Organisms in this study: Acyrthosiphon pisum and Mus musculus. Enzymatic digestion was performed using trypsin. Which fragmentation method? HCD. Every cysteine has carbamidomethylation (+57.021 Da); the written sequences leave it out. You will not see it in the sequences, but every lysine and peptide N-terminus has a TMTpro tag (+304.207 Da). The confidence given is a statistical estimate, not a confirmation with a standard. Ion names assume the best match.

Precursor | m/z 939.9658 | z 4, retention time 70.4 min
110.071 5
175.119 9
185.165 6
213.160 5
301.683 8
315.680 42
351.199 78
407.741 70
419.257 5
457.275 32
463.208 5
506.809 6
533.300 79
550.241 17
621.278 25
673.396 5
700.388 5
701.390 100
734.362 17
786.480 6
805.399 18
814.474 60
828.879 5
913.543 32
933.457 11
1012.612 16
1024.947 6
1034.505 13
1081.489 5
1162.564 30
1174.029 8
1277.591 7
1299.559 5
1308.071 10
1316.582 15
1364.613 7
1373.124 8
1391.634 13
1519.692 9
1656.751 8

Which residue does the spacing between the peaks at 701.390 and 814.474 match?
The difference is 113.084, which corresponds to leucine or isoleucine (L/I), residue mass 113.084.

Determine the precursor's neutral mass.
From (m/z − 1.00728) × 4 we get 3755.834 Da.

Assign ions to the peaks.
- 110.071: imm H
- 175.119: y1
- 185.165: internal IV-CO
- 213.160: internal IV
- 419.257: b1
- 463.208: y3
- 533.300: b2
- 550.241: y4
- 621.278: y5
- 673.396: a4
- 701.390: b4
- 734.362: y6
- 786.480: a5
- 805.399: y7
- 814.474: b5
- 828.879: y15(2+)
- 913.543: b6
- 933.457: y8
- 1012.612: b7
- 1024.947: y18(2+)
- 1034.505: y9
- 1081.489: y19(2+)
- 1162.564: y11
- 1174.029: y21(2+)
- 1277.591: y12
- 1308.071: y24-NH3(2+)
- 1316.582: y24(2+)
- 1364.613: y25-NH3(2+)
- 1373.124: y25(2+)
- 1391.634: y13
- 1519.692: y14
- 1656.751: y15

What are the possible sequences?
NNPAIVVIGNNGQINYDHQNDGATQALASCQR
Conf.: very high

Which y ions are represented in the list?
y1, y3, y4, y5, y6, y7, y8, y9, y11, y12, y13, y14, y15, y18, y19, y21, y24 and y25.

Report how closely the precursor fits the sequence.
By calculation the m/z is 939.9662, which means an error of -0.5 ppm.

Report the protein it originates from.
Protein ERGIC-53 (Lman1, Q9D0F3, Mus musculus), residues 169 to 200.